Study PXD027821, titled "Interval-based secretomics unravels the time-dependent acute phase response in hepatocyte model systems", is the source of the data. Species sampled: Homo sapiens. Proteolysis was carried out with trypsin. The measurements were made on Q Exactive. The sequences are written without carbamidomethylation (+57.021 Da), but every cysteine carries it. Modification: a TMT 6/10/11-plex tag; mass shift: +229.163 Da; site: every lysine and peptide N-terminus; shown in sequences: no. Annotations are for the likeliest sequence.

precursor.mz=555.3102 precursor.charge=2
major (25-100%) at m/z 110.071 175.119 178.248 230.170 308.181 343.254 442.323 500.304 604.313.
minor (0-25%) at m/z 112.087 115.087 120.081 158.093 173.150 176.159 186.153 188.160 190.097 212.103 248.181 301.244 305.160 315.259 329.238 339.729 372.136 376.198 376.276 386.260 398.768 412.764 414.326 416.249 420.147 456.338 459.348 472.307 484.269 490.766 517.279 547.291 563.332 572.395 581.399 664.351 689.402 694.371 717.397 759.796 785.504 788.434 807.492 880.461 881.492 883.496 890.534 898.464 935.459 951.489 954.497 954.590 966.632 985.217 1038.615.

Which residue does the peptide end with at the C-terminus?
R, arginine.

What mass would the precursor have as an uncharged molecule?
The neutral mass is 1108.606 Da, from (m/z − 1.00728) × 2.

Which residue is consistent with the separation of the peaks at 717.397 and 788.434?
A gap of 71.037 fits alanine (A), residue mass 71.037.

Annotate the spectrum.
  175.12 y1
  563.33 y5
  694.37 y6
  416.25 b1
  547.29 b2
  604.31 b3
  717.40 b4
  788.43 b5
  158.09 y1-NH3
  305.16 y2-NH3
  376.20 y3-NH3
  689.40 a4
  112.09 R-NH3 immonium
  120.08 F immonium
  230.17 tag ion

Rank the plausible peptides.
WMGIAFR
Assignment confidence: confident
Next best: none

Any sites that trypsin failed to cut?
None.

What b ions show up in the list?
b1, b2, b3, b4 and b5.

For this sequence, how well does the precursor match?
The calculated m/z comes out at 555.3100, for an error of +0.3 ppm.